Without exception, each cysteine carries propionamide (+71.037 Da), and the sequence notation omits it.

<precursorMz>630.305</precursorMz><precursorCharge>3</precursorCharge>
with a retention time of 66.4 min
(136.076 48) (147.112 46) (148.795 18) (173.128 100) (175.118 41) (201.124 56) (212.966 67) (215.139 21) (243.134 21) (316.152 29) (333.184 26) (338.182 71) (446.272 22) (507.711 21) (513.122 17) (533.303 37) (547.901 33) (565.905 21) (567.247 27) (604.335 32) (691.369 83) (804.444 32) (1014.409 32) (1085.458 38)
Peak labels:
175.12	y1 +R
333.18	y3 +GT
446.27	y4 +L
533.30	y5 +S
604.34	y6 +A
691.37	y7 +S
804.44	y8 +L
1014.41	b9
507.71	b9++
1085.46	b10 +A
Rank 1: DAM[Oxidation]TEHALEALSASLGTR
How sure: 90%
Chemical formula: C77H129N23O30S | Matched intensity: 39% | Bonds covered: 8 of 17 | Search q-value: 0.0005 | Measured neutral mass: 1887.893 Da | Stretches of unproven order: D1-E9, G16-T17

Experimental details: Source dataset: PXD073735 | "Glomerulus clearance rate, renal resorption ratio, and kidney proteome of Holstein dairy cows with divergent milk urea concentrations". Species: Bos taurus. Recorded for this sample: strain: German Holstein; material: kidney cortex and medulla; medium: total mixed ration, 15% crude protein. The digesting enzyme was trypsin. Instrument for these spectra: Q Exactive HF.